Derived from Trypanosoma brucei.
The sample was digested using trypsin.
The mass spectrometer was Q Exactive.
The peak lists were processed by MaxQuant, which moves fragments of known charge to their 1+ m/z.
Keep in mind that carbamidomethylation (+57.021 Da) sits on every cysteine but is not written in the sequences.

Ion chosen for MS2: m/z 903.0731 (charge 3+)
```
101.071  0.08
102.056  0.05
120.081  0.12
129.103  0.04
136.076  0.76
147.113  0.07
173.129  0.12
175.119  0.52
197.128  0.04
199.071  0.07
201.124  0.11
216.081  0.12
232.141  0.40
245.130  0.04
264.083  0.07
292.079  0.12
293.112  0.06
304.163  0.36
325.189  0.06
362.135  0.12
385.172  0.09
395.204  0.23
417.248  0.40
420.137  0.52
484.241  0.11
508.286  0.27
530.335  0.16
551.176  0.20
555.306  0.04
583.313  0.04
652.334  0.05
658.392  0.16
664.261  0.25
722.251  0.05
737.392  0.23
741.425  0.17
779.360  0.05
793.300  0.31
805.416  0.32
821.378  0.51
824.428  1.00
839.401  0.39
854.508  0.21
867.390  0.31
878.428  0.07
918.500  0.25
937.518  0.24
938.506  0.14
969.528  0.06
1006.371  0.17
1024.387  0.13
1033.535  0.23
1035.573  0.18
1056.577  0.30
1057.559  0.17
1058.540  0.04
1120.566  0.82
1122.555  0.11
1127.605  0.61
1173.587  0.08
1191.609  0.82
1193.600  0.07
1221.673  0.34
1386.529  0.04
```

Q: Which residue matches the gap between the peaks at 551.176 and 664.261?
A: For a gap of 113.085, the match is leucine or isoleucine (L/I), with residue mass 113.084.

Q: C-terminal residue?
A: Arginine, R.

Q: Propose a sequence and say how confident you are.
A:
- CMQMLESGSYESIASDLM(ox)QLIER (99%)

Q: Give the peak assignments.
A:
m/z 101.071: imm(Q)
m/z 102.056: imm(E)
m/z 136.076: imm(Y)
m/z 173.129: int. SI-CO
m/z 175.119: y1
m/z 201.124: int. SI
m/z 245.130: int. ML
m/z 264.083: a2
m/z 292.079: b2
m/z 293.112: int. YE
m/z 304.163: y2
m/z 417.248: y3
m/z 420.137: b3
m/z 530.335: y4
m/z 551.176: b4
m/z 658.392: y5
m/z 664.261: b5
m/z 741.425: y6-CH4SO
m/z 793.300: b6
m/z 805.416: y6
m/z 854.508: y7-CH4SO
m/z 918.500: y7
m/z 1006.371: b9-H2O
m/z 1024.387: b9
m/z 1033.535: y8
m/z 1120.566: y9
m/z 1127.605: y10-CH4SO
m/z 1173.587: y10-H2O
m/z 1191.609: y10
m/z 1386.529: b12-NH3

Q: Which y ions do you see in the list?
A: y1, y2, y3, y4, y5, y6, y7, y8, y9 and y10.

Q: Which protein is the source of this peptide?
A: Kinesin-like protein (Tb10.61.1750, Q388B7), residues 220 to 242.

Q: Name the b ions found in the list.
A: b2, b3, b4, b5, b6 and b9.